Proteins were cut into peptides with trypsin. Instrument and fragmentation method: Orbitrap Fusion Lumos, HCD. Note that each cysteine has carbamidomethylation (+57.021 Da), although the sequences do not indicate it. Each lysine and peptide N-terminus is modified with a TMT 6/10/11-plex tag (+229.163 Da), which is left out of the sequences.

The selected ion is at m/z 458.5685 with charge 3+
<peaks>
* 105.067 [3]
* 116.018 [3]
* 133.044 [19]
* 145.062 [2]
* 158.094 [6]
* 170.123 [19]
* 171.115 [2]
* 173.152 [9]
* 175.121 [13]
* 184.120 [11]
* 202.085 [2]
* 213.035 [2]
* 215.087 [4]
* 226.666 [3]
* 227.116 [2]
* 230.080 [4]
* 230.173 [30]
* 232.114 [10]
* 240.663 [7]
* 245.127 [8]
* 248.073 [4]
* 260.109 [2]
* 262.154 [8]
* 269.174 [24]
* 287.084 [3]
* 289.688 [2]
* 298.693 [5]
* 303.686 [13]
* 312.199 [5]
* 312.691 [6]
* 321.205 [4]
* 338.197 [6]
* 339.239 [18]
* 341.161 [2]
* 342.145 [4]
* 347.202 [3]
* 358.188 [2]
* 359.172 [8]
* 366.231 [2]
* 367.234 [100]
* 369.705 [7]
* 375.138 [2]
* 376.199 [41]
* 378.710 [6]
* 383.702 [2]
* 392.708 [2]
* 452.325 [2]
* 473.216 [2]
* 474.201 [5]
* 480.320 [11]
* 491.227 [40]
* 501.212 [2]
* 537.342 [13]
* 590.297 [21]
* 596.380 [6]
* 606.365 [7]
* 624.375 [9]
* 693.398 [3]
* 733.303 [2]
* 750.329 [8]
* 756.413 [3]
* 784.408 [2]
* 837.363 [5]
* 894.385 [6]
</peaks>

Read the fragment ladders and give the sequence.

The precursor's neutral mass is 1372.684 Da, given m/z 458.5685 and charge 3+.

Reading the y ions from the C-terminus, with water plus a proton (19.018) as the start:
y1 175.121: +156.103 = R
y2 262.154: +87.033 = S
y3 376.199: +114.045 = N
y4 491.227: +115.028 = D
y5 590.297: +99.070 = V
y6 750.329: +160.032 = C(+57.02)
y7 837.363: +87.034 = S
y8 894.385: +57.022 = G
Going from the last y ion to the whole peptide (MH+): 479.31 = a mass that would fit H + L/I, after taking off the terminal +229.16

Reading the b ions from the N-terminus, with a proton (1.007) as the start:
b1 367.234: +366.227 = H with the terminal +229.16
b2 480.320: +113.086 = L/I
b3 537.342: +57.022 = G
b4 624.375: +87.033 = S
b5 784.408: +160.033 = C(+57.02)

With a calculated mass of 1372.672 Da, HLGSCVDNSR is the matched peptide. The mass differences alone cannot distinguish L from I.

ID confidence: 99%
Fragment assignments:
133.044	Imm-C(cam)
145.062	internal GS
158.094	y1-NH3
171.115	internal LG
175.121	y1
184.120	b1^2
202.085	internal NS
230.080	internal DN
230.173	cleaved tag
232.114	internal CV-CO
240.663	b2^2
245.127	y2-NH3
248.073	internal SC
260.109	internal CV
262.154	y2
269.174	b3^2
303.686	b4-H2O^2
312.691	b4^2
339.239	a1
358.188	y3-H2O
359.172	y3-NH3
367.234	b1
375.138	internal CVD
376.199	y3
383.702	b5-H2O^2
392.708	b5^2
452.325	a2
473.216	y4-H2O
474.201	y4-NH3
480.320	b2
491.227	y4
537.342	b3
590.297	y5
596.380	a4
606.365	b4-H2O
624.375	b4
733.303	y6-NH3
750.329	y6
756.413	a5
784.408	b5
837.363	y7
894.385	y8